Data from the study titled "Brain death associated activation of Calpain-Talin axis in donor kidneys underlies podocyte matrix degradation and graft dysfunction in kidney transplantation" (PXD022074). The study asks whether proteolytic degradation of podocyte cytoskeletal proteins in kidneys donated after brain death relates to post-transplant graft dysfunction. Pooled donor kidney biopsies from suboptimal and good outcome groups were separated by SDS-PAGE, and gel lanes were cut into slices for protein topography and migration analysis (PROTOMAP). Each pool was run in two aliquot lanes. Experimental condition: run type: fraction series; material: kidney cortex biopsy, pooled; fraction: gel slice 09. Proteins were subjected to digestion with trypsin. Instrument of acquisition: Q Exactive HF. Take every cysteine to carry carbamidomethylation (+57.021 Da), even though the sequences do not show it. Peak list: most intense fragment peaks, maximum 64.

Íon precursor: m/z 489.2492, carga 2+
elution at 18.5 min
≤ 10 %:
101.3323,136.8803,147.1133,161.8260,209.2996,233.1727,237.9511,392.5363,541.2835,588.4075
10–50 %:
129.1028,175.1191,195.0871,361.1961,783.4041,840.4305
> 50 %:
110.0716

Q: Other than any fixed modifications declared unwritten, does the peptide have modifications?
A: No modifications to list.

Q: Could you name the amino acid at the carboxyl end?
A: Arginine [R].

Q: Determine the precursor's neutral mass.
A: (m/z − 1.00728) × 2 = 976.484 Da.

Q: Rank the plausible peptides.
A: HGLETQHR - 0.98

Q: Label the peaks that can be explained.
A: {"y1": 175.1191, "y4": 541.2835, "y6": 783.4041, "y7": 840.4305, "b2": 195.0871, "immonium H": 110.0716}

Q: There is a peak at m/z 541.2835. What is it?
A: m/z 541.2835 represents y4, namely the last 4 residues (TQHR), charge 1+.

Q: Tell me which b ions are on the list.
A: b2.